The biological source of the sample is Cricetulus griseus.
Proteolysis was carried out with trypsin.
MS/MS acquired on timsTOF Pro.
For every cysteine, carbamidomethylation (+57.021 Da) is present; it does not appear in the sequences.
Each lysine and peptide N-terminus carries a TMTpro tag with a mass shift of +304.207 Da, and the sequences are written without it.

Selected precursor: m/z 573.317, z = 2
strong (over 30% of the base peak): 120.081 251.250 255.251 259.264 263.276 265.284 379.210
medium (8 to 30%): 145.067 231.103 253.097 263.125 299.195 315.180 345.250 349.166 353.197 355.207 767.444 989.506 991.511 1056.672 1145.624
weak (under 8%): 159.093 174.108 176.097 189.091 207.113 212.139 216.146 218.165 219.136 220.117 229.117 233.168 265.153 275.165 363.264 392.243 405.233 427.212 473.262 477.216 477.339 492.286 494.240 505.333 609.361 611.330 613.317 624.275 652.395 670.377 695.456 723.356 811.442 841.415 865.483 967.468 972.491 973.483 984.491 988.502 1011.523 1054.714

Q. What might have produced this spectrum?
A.
- SIFDGFR (0.85)
- none of these (0.15)

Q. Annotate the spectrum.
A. 120.081 = immonium F, 379.210 = y3, 392.243 = b1, 477.216 = y4-17, 477.339 = a2, 494.240 = y4, 505.333 = b2, 624.275 = y5-17, 652.395 = b3, 1145.624 = p

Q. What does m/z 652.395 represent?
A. At m/z 652.395 the ion is b3, which denotes the first 3 residues (SIF), charge 1+.

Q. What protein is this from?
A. UBX domain-containing protein 7 (Ubxn7, A0A8C2MX41), residues 106 to 112 (not unique: other genes encoding it, 1).

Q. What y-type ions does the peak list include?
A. y3 and y4.